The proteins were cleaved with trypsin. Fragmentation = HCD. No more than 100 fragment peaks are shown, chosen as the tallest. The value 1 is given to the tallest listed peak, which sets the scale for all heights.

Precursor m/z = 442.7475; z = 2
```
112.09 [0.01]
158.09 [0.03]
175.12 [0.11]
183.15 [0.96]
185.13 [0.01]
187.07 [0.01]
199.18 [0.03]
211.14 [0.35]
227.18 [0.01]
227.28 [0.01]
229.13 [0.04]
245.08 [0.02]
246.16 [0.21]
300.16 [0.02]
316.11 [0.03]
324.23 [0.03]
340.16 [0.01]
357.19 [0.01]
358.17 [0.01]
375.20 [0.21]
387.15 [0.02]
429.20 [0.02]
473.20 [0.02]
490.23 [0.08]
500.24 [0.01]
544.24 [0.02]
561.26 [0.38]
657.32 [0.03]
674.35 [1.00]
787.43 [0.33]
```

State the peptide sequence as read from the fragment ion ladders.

A neutral mass of 883.480 Da follows from the precursor at m/z 442.7475 with charge 2+.

From the C-terminus, the y series, with water plus one proton (19.018) as its origin:
y1 175.12: +156.10 = R
y2 246.16: +71.04 = A
y3 375.20: +129.04 = E
y4 490.23: +115.03 = D
y5 561.26: +71.03 = A
y6 674.35: +113.09 = L/I
y7 787.43: +113.08 = L/I
Step from the last y ion to MH+: 97.06 = P

b ions: N-terminus first, starting mass one proton (1.007):
b2 211.14: +210.13 = possibly L/I + P
b3 324.23: +113.09 = L/I

The match is the peptide PIIADEAR. Its calculated mass is 883.476 Da. Telling L from I takes more than these masses.

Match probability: 99%
Explained peaks: 112.09 is R-NH3 immonium; 158.09 is y1-NH3; 175.12 is y1; 183.15 is a2; 185.13 is IA internal; 187.07 is AD internal; 199.18 is II-CO internal; 211.14 is b2; 227.18 is II internal; 229.13 is y2-NH3; 245.08 is DE internal; 246.16 is y2; 300.16 is IAD internal; 316.11 is ADE internal; 324.23 is b3; 357.19 is y3-H2O; 358.17 is y3-NH3; 375.20 is y3; 387.15 is ADEA internal; 429.20 is IADE internal; 473.20 is y4-NH3; 490.23 is y4; 544.24 is y5-NH3; 561.26 is y5; 657.32 is y6-NH3; 674.35 is y6; 787.43 is y7